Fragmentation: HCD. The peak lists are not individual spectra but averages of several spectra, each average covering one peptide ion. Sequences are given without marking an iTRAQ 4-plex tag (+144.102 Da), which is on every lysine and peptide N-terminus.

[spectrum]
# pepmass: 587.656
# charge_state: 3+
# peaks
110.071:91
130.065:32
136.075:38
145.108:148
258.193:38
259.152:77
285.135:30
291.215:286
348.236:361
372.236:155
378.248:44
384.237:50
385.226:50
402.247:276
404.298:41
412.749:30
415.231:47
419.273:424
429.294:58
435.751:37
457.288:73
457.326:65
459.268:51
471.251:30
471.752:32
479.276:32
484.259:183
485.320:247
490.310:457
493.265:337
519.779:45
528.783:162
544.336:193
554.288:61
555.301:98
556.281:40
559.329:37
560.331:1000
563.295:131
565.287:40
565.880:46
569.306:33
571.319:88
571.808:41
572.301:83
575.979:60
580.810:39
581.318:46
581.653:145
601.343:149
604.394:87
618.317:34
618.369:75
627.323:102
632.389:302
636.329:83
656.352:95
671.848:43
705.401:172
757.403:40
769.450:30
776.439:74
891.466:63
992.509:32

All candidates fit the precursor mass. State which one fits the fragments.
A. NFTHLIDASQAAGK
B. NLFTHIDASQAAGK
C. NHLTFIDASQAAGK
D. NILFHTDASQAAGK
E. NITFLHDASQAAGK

D = NILFHTDASQAAGK. Match counts for b and y ions: 17 for A, 18 for B, 16 for C, 22 for D and 17 for E.

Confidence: confident
Annotated peaks:
490.310 → y4
419.273 → y3
348.236 → y2
493.265 → b7²⁺
632.389 → b4
291.215 → y1
402.247 → y3-NH3
485.320 → b3
484.259 → b7-H2O²⁺
705.401 → y6
528.783 → b8²⁺
372.236 → b2
601.343 → y5-NH3
145.108 → tag ion
581.653 → p-H2O³⁺
563.295 → b9-H2O²⁺
627.323 → b10-H2O²⁺
110.071 → immonium H
604.394 → a4
572.301 → b9²⁺
636.329 → b10²⁺
259.152 → b1
618.369 → y5
776.439 → y7
457.326 → a3
891.466 → y8
385.226 → b5²⁺
519.779 → b8-H2O²⁺
671.848 → b11²⁺
556.281 → y10-H2O²⁺
565.287 → y10²⁺
435.751 → b6²⁺
992.509 → y9
285.135 → int FH
769.450 → b5